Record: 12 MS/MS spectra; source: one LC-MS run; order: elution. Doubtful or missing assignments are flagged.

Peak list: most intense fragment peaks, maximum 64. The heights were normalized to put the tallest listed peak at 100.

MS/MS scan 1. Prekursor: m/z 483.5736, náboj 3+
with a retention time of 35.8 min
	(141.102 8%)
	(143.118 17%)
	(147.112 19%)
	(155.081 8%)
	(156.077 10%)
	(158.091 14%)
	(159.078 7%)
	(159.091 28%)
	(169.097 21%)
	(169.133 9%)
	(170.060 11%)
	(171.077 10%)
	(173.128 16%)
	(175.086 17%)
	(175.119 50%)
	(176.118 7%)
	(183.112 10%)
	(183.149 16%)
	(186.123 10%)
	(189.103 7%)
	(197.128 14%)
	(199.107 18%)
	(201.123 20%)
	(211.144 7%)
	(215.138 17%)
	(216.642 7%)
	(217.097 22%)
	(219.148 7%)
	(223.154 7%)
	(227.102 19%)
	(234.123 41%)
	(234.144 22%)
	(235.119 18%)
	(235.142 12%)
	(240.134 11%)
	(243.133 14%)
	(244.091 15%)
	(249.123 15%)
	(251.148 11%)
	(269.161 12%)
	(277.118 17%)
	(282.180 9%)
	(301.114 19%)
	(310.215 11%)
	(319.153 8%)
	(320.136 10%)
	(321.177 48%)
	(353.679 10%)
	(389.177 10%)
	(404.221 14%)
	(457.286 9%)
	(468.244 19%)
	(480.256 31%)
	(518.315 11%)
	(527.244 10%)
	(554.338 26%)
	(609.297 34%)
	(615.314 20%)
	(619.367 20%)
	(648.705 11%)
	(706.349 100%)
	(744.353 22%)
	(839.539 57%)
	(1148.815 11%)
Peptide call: YKDQGIEFFSSK [90%]
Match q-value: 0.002; From protein: Malate dehydrogenase (MMYC01_200579, A0A175WGL9); Residues whose order the peaks leave open: Y1-I6
Annotated peaks: {"y3": 321.177, "y2": 234.144, "y6": 744.353, "y5": 615.314, "y4": 468.244, "y1": 147.112, "b3-H2O": 389.177}

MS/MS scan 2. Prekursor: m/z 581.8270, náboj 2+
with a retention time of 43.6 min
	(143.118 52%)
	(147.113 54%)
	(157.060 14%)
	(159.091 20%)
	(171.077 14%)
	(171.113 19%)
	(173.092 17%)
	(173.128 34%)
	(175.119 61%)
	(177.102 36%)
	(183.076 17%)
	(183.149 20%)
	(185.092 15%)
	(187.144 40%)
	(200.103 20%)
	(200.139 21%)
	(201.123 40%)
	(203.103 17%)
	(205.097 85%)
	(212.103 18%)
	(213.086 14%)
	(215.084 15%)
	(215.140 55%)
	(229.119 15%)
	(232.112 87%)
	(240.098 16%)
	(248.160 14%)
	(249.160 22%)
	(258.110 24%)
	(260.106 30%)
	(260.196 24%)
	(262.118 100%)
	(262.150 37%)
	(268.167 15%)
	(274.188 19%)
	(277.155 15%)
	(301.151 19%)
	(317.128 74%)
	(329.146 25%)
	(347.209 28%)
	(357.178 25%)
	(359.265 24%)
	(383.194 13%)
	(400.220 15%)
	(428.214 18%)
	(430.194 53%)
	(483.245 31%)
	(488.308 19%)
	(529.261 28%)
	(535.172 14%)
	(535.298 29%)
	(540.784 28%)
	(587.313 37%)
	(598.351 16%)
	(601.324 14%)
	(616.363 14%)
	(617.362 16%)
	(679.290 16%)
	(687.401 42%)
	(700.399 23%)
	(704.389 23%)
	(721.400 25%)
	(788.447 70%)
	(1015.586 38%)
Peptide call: FGGITAQEVLK [99%]
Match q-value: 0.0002; From protein: Ubiquitin-activating enzyme E1 1 (MMYC01_204846, A0A175W5A8); Residues whose order the peaks leave open: none
Annotated peaks: {"b3": 262.118, "b2": 205.097, "y7": 788.447, "y1": 147.113, "int. TAQE": 430.194, "y6": 687.401, "y10": 1015.586, "a2": 177.102, "int. AQE": 329.146, "int. QEV": 357.178, "y2": 260.196, "y3": 359.265, "y4": 488.308, "int. TAQ": 301.151, "int. AQEV": 428.214, "y5-H2O": 598.351, "y5": 616.363}

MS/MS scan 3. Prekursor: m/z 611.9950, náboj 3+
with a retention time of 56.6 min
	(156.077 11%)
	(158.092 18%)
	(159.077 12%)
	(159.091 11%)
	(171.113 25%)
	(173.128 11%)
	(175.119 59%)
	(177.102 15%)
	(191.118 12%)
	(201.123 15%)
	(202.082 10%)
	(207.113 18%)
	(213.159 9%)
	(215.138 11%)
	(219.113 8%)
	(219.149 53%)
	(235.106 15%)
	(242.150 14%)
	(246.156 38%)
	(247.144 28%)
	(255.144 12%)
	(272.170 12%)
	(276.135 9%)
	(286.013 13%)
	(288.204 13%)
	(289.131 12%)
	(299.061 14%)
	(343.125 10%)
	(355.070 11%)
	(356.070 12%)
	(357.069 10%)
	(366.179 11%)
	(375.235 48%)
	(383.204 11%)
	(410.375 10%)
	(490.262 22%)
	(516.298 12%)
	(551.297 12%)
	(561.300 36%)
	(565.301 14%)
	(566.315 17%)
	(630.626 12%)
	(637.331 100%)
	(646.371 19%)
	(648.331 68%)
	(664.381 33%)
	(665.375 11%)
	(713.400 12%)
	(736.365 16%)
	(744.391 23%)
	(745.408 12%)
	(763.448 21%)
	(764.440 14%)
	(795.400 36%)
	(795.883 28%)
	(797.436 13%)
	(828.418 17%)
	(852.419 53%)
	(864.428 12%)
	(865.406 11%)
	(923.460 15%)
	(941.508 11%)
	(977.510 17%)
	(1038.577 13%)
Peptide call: IGAVHSVVFAGFSADSLR selected as M+1 [99%]
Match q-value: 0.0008; From protein: Acetyl-coenzyme A synthetase (MMYC01_200730, A0A175WGR3); Residues whose order the peaks leave open: I1-G2, V4-V7
Annotated peaks: {"y6": 648.331, "y1": 175.119, "y8": 852.419, "y3": 375.235, "y7": 795.400, "y5": 561.300, "b7": 664.381, "b2": 171.113, "y4": 490.262, "b8": 763.448, "b7-H2O": 646.371, "y1-NH3": 158.092, "y9": 923.460, "b3": 242.150, "b11": 1038.577, "y2": 288.204, "int. FAG": 276.135}

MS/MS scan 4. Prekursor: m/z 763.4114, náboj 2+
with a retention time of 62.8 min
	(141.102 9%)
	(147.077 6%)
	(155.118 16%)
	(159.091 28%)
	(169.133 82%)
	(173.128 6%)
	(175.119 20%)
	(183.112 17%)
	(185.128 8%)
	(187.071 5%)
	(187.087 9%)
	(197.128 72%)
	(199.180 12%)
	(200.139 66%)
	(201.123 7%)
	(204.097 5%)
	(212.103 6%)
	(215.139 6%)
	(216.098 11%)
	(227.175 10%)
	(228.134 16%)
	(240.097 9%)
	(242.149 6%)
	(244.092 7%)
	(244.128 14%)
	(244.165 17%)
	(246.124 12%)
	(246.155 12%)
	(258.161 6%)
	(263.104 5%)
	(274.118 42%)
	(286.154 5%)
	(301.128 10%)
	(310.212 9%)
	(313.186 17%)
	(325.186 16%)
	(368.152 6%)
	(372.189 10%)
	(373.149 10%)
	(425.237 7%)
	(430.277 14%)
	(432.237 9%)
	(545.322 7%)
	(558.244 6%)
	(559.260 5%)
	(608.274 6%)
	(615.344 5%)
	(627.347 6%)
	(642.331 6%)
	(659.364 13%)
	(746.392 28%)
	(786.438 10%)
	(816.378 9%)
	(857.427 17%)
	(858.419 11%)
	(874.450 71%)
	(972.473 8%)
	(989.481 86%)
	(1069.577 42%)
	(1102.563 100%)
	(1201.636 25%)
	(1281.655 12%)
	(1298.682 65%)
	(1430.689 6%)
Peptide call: NLPVIDQSNLWAR [99%]
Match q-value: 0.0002; From protein: Woronin body major protein (MMYC01_210420, A0A175VPL2); Residues whose order the peaks leave open: N1-L2
Annotated peaks: {"y9": 1102.563, "y8": 989.481, "int. PV-CO": 169.133, "int. PV": 197.128, "y7": 874.450, "a2": 200.139, "y11": 1298.682, "imm W": 159.091, "y6": 746.392, "y10": 1201.636, "y1": 175.119, "y7-NH3": 857.427, "b2": 228.134, "b3": 325.186, "y5": 659.364, "y11-NH3": 1281.655, "y2": 246.155, "int. QS": 216.098, "y3": 432.237, "int. LPV": 310.212, "int. PVID": 425.237, "int. DQ": 244.092, "y4": 545.322, "y5-NH3": 642.331}

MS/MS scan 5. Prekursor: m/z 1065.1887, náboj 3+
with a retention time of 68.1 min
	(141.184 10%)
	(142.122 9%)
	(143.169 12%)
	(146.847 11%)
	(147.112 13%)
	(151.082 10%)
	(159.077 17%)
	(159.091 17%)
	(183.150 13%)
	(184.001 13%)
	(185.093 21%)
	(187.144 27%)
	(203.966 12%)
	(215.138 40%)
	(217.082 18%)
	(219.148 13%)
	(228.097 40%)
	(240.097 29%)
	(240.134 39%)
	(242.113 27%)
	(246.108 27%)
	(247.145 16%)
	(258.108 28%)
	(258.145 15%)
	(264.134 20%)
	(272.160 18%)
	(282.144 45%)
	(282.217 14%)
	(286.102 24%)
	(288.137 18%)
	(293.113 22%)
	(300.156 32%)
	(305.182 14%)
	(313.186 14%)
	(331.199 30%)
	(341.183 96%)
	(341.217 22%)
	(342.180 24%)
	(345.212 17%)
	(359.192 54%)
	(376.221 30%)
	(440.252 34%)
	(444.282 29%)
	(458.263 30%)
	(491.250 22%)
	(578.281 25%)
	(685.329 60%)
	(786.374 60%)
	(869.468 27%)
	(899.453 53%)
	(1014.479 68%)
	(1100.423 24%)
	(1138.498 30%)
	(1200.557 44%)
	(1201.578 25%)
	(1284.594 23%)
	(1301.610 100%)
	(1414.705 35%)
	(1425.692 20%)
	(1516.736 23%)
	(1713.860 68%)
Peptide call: ITGSIVFEQESESAPTTITWDITGHDASAK selected as M+2 [95%]; or ITGSVIFEQESESAPTTITWDITGHDASAK selected as M+2 [5%]
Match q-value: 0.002; From protein: Superoxide dismutase [Cu-Zn] (MMYC01_207655, A0A175VVE0); Residues whose order the peaks leave open: I1-T2, I5-A14, P15-T17, G24-H25, S28-A29
Annotated peaks (best match): {"y12": 1301.610, "b4-H2O": 341.183, "y10": 1014.479, "y16": 1713.860, "y7": 685.329, "y8": 786.374, "b4": 359.192, "y9": 899.453, "int. PTT-H2O": 282.144, "y11": 1200.557, "int. TGS-H2O": 228.097, "b2": 215.138, "int. GSI-H2O": 240.134, "y13": 1414.705, "int. PTT": 300.156, "y4": 376.221, "a4": 331.199, "int. EQ-H2O": 240.097, "int. EQ": 258.108, "a2": 187.144, "int. TGS": 246.108, "y12-NH3": 1284.594, "y5": 491.250, "b3": 272.160, "int. ES": 217.082, "imm W": 159.091, "int. TG": 159.077, "int. VF": 247.145, "int. GSI": 258.145, "y3": 305.182, "y1": 147.112, "int. VF-CO": 219.148}

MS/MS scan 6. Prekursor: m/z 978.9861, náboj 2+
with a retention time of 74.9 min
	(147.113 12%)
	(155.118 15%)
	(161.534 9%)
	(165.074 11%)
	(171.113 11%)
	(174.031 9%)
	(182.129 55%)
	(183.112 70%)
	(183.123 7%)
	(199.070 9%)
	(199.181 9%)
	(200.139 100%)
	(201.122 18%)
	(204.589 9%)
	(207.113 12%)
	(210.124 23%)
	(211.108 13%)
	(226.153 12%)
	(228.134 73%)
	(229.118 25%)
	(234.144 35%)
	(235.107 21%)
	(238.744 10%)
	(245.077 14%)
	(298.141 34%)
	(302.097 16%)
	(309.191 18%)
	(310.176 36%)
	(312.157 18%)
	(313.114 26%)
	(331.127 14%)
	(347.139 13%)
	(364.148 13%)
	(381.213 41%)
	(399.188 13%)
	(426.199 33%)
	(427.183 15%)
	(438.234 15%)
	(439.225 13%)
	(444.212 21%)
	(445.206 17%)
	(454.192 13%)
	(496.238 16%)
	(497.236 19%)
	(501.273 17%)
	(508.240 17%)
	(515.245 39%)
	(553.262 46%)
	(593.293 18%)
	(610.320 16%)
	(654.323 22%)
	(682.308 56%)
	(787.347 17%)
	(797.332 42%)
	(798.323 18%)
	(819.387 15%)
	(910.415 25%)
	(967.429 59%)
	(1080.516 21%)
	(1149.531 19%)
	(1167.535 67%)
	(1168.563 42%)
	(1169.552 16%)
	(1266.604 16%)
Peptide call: QVVESFVSLGLDEGDFSK selected as M+1 [99%]
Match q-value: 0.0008; From protein: Cullin-1 (MMYC01_204644, A0A175W266); Residues whose order the peaks leave open: Q1-V2, V3-F6
Annotated peaks: {"a2": 200.139, "b2": 228.134, "int. SL-H2O": 183.112, "y11": 1167.535, "y9": 967.429, "y6": 682.308, "y5": 553.262, "y7": 797.332, "y3": 381.213, "b3-NH3": 310.176, "y2": 234.144, "int. VE": 229.118, "y8": 910.415, "b2-H2O": 210.124, "int. SF": 235.107, "y10": 1080.516, "y11-H2O": 1149.531, "int. SL": 201.122, "b3-H2O": 309.191, "y12": 1266.604, "y4": 496.238, "int. DEG": 302.097, "b4-H2O": 438.234, "int. DE": 245.077, "int. ESF": 364.148, "b4-NH3": 439.225, "b2-NH3": 211.108, "int. SF-CO": 207.113, "y1": 147.113, "int. LG": 171.113}

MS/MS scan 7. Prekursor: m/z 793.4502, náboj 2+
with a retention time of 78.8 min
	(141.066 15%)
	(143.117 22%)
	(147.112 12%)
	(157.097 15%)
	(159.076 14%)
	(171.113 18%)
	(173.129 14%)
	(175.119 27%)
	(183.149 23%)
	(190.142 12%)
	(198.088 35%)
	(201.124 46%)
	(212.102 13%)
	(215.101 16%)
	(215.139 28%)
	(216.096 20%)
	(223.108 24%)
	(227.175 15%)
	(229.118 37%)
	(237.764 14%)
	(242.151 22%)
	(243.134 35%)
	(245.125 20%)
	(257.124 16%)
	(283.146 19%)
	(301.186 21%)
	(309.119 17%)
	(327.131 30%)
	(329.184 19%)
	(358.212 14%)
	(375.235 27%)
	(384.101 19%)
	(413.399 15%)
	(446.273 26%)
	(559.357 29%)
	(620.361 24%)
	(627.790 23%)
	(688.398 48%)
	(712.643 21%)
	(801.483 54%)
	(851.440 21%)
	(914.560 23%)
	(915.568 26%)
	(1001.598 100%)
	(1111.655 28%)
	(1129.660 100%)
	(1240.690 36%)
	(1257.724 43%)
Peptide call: GTGLQQSLLELALSR [99%]
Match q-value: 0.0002; From protein: Rab proteins geranylgeranyltransferase (MMYC01_203974, A0A175W7F9); Residues whose order the peaks leave open: G1-T2, L13-S14
Annotated peaks: {"y9": 1001.598, "y10": 1129.660, "y7": 801.483, "y6": 688.398, "int. SL": 201.124, "y11": 1257.724, "y11-NH3": 1240.690, "int. LE": 243.134, "b3-H2O": 198.088, "y5": 559.357, "int. LE-CO": 215.139, "y10-H2O": 1111.655, "y3": 375.235, "y1": 175.119, "y8+i": 915.568, "y4": 446.273, "y11-H2O^2": 620.361, "y8": 914.560, "int. LQ": 242.151, "int. GL-CO": 143.117, "a4": 301.186, "b3": 216.096, "y2-NH3": 245.125, "b4": 329.184, "int. GL": 171.113, "int. QQ": 257.124, "int. LL": 227.175, "b2-H2O": 141.066, "y3-NH3": 358.212, "int. SL-CO": 173.129, "b2": 159.076}

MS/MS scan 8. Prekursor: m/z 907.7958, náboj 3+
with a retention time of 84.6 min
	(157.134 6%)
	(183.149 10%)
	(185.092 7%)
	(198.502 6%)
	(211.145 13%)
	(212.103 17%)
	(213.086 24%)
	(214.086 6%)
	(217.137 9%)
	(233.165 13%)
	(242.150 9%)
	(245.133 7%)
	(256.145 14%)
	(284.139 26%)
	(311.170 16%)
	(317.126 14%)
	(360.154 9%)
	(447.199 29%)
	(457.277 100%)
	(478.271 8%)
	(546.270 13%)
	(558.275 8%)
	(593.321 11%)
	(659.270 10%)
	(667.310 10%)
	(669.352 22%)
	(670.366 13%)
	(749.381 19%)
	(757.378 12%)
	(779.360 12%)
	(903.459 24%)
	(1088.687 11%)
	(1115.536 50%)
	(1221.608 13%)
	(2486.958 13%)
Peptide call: TKQDYIQALDAMIIPDFSPDPNVK selected as M+2 [60%]; or other [40%]
Annotated peaks: {"y4": 457.277, "y10": 1115.536, "y8": 903.459, "y6": 669.352, "b6": 749.381, "int. PNV": 311.170, "int. PDFSPD": 659.270, "int. PDF": 360.154, "y10^2": 558.275}

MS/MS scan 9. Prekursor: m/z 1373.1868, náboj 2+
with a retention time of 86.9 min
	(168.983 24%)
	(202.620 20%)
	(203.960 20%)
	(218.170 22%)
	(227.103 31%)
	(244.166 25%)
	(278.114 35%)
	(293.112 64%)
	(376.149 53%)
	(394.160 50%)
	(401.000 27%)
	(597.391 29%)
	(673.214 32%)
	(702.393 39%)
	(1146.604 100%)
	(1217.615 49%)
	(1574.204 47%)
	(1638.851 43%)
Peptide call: YETVYNQPIYSAVAPEFSLLDTPK [60%]; or other [40%]
Annotated peaks: {"y10": 1146.604, "b2": 293.112, "b3-H2O": 376.149, "b3": 394.160, "int. YN": 278.114, "int. PE": 227.103, "y2": 244.166}

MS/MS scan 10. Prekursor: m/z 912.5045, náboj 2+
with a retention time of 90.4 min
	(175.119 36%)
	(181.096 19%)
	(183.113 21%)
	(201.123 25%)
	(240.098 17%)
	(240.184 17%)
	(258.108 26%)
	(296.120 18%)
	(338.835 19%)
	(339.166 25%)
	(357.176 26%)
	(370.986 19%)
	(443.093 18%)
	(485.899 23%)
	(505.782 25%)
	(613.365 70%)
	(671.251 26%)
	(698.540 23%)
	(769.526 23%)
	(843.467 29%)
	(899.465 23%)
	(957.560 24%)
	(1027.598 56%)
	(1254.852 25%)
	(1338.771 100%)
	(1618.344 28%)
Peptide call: EVQEPTLALMVPLLDR [85%]; or other [15%]
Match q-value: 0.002; From protein: Elongation factor 3 (MMYC01_209947, A0A175VSP3); Residues whose order the peaks leave open: E1-Q3, P5-L7, A8-L9, M10-V11, P12-D15
Annotated peaks: {"y12": 1338.771, "y5": 613.365, "y9": 1027.598, "y1": 175.119, "y7": 843.467, "int. QE": 258.108, "b3": 357.176, "y9-NH3^2": 505.782, "b3-H2O": 339.166, "a2": 201.123, "int. QE-H2O": 240.098}

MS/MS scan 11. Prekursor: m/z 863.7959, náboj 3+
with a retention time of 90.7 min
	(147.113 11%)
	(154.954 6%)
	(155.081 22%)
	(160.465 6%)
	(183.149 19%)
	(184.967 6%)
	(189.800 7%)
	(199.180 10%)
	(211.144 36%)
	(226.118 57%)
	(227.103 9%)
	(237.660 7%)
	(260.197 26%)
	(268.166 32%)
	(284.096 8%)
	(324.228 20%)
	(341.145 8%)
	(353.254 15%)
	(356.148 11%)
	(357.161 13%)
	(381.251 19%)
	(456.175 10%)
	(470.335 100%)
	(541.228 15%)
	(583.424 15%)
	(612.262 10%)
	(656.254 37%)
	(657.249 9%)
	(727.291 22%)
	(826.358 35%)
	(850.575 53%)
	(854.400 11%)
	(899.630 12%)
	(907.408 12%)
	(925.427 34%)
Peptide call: APEEGGADVVIIDDPQMPGLIPLIK selected as M+2 [90%]
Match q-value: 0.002; From protein: Trehalose phosphorylase (MMYC01_207158, A0A175W0C2); Residues whose order the peaks leave open: A1-G6, I11-M17, P18-L20, P22-L23
Annotated peaks: {"y4": 470.335, "int. PQ": 226.118, "y8": 850.575, "int. IP": 211.144, "b9": 826.358, "b10": 925.427, "int. PGL": 268.166, "y2": 260.197, "b8": 727.291, "int. PG": 155.081, "int. LIP": 324.228, "int. PGLI": 381.251, "int. IP-CO": 183.149, "b6": 541.228, "y5": 583.424, "int. PQM": 357.161, "b10-H2O": 907.408, "int. PEE": 356.148, "y1": 147.113, "int. DDPQ": 456.175, "b7": 612.262, "int. PE": 227.103, "int. DPQ": 341.145}

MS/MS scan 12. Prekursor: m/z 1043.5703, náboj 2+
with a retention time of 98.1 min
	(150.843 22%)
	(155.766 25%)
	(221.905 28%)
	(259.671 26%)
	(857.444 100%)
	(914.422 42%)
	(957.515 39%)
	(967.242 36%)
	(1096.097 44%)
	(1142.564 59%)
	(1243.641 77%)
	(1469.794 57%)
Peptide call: GLFWLLLTGEVPTEQQVR [60%]; or other [40%]
Annotated peaks: {"y7": 857.444, "y11": 1243.641, "y10": 1142.564, "y13": 1469.794}

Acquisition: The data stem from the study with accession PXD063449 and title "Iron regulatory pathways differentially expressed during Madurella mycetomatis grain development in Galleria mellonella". Organism(s): Madurella mycetomatis. Recorded for this sample: strain: MM55; material: mycelia; treatment: iron limitation; time: 7 days; medium: iron-deplete yeast nitrogen base with glucose and glutamine, pH 6.5; extract: SDS lysate, FASP tryptic digest. Digestion enzyme: trypsin. For these measurements the instrument was Q Exactive and fragmentation was done by HCD.